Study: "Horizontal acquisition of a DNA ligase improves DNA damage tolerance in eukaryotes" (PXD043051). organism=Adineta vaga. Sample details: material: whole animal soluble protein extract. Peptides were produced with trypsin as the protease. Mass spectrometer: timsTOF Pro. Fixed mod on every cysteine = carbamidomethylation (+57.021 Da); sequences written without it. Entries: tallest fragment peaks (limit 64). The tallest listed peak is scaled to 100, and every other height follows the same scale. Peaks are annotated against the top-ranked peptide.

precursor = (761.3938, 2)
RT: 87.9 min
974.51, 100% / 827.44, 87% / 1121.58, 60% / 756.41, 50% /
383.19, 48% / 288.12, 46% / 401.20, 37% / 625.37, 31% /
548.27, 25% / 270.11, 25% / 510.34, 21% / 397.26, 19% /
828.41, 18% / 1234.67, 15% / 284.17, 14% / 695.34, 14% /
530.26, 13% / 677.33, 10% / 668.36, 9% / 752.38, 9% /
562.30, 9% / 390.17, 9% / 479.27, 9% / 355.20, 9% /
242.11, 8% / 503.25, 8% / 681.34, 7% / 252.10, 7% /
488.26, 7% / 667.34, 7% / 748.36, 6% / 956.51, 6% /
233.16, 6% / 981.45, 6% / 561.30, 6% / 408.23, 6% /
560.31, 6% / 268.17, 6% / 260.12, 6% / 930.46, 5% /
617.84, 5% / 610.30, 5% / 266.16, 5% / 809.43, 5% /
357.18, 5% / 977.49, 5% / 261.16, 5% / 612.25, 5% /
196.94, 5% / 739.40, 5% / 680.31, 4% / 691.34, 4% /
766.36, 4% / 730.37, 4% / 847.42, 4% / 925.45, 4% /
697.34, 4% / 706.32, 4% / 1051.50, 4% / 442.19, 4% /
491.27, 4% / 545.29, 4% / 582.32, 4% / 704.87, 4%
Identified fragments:
233.16 → internal-LF-28
260.12 → a3
261.16 → internal-LF
266.16 → y2-18
270.11 → b3-18
284.17 → y2
288.12 → b3
383.19 → b4-18
397.26 → y3
401.20 → b4
408.23 → internal-LFF
479.27 → internal-LFFA
510.34 → y4
530.26 → b5-18
548.27 → b5
561.30 → y9(2+)
617.84 → y10(2+)
625.37 → y5
667.34 → a6
668.36 → y11(2+)
677.33 → b6-18
695.34 → b6
748.36 → b7-18
752.38 → precursor-18(2+)
756.41 → y6
809.43 → y7-18
827.44 → y7
956.51 → y8-18
974.51 → y8
1121.58 → y9
1234.67 → y10
Best candidate: DATLFFAMDILHK (high, 99%)
Precursor mass error: +2.2 ppm
Share of listed intensity explained: 79%
Bonds covered: 10 of 12
Observed mass: 1520.773 Da
Order not fixed by the main ion series: D1-A2, H12-K13